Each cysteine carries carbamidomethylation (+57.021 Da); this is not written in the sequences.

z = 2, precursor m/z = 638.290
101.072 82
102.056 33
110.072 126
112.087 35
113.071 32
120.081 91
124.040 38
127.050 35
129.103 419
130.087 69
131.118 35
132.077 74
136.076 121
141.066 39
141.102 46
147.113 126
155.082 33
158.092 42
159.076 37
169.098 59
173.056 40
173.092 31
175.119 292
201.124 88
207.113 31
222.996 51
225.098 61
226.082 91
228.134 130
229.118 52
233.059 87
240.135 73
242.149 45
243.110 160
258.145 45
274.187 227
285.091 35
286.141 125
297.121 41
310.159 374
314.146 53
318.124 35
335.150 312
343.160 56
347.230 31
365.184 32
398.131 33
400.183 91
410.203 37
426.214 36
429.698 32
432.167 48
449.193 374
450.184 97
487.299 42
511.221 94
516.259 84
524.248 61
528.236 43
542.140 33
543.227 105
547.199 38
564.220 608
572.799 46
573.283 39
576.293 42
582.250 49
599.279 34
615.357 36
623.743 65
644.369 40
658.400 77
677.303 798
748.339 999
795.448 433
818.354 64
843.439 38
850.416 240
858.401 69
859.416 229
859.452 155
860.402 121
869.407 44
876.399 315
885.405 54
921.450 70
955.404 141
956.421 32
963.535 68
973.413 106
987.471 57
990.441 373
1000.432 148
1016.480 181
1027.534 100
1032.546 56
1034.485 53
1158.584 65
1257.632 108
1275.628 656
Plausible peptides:
* GDINQALDNCR (0.99)
Calculated mass: 1274.5673 Da
Cleavages seen: 9 of 10
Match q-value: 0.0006
Source protein: Flagellar attachment zone protein 1 conserved domain-containing protein (1F7.250, Q586D0)
Species: Trypanosoma brucei
Order taken from the database: G1-D2
Peak labels: 101.072 (immonium Q) | 112.087 (immonium R-NH3) | 158.092 (y_1-NH3) | 173.056 (b_2) | 175.119 (y_1) | 201.124 (internal DI-CO) | 228.134 (internal IN) | 229.118 (internal DI) | 243.110 (internal NQ) | 258.145 (a_3) | 286.141 (b_3) | 314.146 (internal NQA) | 318.124 (y_2-NH3) | 335.150 (y_2) | 343.160 (internal DIN) | 400.183 (b_4) | 429.698 (y_7-H2O²⁺) | 432.167 (y_3-NH3) | 449.193 (y_3) | 528.236 (b_5) | 564.220 (y_4) | 582.250 (b_6-NH3) | 599.279 (b_6) | 677.303 (y_5) | 748.339 (y_6) | 876.399 (y_7) | 973.413 (y_8-NH3) | 990.441 (y_8)

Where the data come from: This one is from Trypanosoma brucei. Sample conditions: material: cells; time: bloodstream form. Enzyme used for proteolysis: trypsin. MS/MS acquired on Q Exactive. Fragments with a clear isotope pattern were recalculated as singly charged ions.